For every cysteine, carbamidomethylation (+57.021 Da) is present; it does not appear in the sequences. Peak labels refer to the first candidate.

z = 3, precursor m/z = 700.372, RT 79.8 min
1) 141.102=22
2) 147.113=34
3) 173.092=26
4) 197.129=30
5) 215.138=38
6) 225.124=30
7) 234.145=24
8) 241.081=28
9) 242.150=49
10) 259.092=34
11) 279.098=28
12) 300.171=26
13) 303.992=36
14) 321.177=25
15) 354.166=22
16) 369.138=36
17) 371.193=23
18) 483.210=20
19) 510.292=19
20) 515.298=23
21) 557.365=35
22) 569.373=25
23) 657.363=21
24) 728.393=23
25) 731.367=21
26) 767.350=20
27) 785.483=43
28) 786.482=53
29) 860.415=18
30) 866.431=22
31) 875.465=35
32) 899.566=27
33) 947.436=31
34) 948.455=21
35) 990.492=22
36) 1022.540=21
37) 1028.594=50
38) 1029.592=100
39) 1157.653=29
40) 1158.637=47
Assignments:
173.092 → b2
731.367 → y6
860.415 → y7
947.436 → y8
1022.540 → b11-NH3
Candidates, best first:
1. TAAPVITLQSGLSEDEALQR (uncertain)

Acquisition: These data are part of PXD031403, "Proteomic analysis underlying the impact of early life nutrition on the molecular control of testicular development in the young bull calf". The material is from Bos taurus. Recorded for this sample: material: testes parenchyma. Protease for the digest: trypsin. Instrument: Q Exactive (fragmentation by HCD).